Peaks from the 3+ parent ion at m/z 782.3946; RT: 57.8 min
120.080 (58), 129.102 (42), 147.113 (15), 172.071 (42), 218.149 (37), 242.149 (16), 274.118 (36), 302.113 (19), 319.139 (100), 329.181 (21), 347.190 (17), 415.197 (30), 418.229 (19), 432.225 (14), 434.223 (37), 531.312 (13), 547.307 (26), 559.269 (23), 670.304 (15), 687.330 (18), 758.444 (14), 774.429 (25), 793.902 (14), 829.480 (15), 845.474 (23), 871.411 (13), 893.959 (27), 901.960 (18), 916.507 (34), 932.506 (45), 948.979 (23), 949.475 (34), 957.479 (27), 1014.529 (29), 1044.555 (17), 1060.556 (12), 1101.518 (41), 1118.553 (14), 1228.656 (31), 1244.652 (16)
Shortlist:
1. NGFIQ(-17.03)SLKDDPSQSANLLSEAK | very likely
Modified residues: ammonia loss on Q5; Chemical formula: C101H161N27O37; Intensity explained: 62%; Cleavages seen: 14 of 21
Fragment ions: b3 at 319.139, immonium F at 120.080, y9 at 932.506, b2 at 172.071, y1-H2O at 129.102, b10 at 1101.518, y4 at 434.223, y2 at 218.149, b4-NH3 at 415.197, y18²⁺ at 957.479, y5 at 547.307, y7 at 774.429, y8 at 845.474, y3-H2O at 329.181, b3-NH3 at 302.113, y17²⁺ at 901.960, y3 at 347.190, y12 at 1244.652, y1 at 147.113, b4 at 432.225, y10 at 1060.556

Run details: Proteins were proteolysed with trypsin. Fragmentation method: HCD.